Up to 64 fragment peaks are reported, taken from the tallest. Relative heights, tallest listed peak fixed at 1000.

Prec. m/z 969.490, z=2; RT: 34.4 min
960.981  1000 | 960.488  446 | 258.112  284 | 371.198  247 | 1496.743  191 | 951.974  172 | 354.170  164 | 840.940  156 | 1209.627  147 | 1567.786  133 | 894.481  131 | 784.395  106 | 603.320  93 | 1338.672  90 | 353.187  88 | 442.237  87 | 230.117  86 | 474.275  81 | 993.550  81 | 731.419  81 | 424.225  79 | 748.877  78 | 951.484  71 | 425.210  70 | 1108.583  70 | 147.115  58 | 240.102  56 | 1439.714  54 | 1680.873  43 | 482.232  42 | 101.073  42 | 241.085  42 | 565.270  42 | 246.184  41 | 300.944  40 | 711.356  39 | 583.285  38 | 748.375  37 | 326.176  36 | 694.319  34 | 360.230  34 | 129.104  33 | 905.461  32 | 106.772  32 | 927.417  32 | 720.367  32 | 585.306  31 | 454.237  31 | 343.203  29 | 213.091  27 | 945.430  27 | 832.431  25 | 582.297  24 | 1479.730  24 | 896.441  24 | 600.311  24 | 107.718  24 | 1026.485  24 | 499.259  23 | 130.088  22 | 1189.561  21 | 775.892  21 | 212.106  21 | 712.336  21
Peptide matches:
* QELAGTETDVYKENNVK | 99%
Molecular formula: C82H132N22O32
Monoisotopic mass: 1936.9378 Da
Explained intensity: 89%
Precursor neutral mass: 1936.965 Da
Order not fixed by the main ion series: none
Fragment matches: 101.07: a1 | 129.10: y1-H2O | 130.09: y1-NH3 | 147.12: y1 | 230.12: a2 | 240.10: b2-H2O | 241.09: b2-NH3 | 246.18: y2 | 258.11: b2 | 343.20: a3 | 353.19: b3-H2O | 354.17: b3-NH3 | 360.23: y3 | 371.20: b3 | 424.23: b4-H2O | 425.21: b4-NH3 | 442.24: b4 | 474.28: y4 | 482.23: b5-NH3 | 499.26: b5 | 582.30: b6-H2O | 583.29: b6-NH3 | 585.31: y5-H2O | 600.31: b6 | 603.32: y5 | 711.36: y12-H2O++ | 720.37: y12++ | 731.42: y6 | 748.88: y13++ | 784.40: y14++ | 832.43: y15-NH3++ | 840.94: y15++ | 894.48: y7 | 896.44: b16++ | 905.46: y16++ | 927.42: b9-H2O | 945.43: b9 | 960.49: precursor-H2O++ | 960.98: precursor-NH3++ | 993.55: y8 | 1026.49: b10-H2O | 1108.58: y9 | 1189.56: b11-H2O | 1209.63: y10 | 1338.67: y11 | 1439.71: y12 | 1479.73: y13-NH3 | 1496.74: y13 | 1567.79: y14 | 1680.87: y15

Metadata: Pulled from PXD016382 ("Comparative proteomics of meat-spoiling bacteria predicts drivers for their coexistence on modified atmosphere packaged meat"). Recorded for this sample: material: bacterial cells; medium: meat simulation medium; time: exponential growth phase. Enzyme used for proteolysis: trypsin. Peptides were fragmented with HCD and the spectra were recorded on Q Exactive HF-X.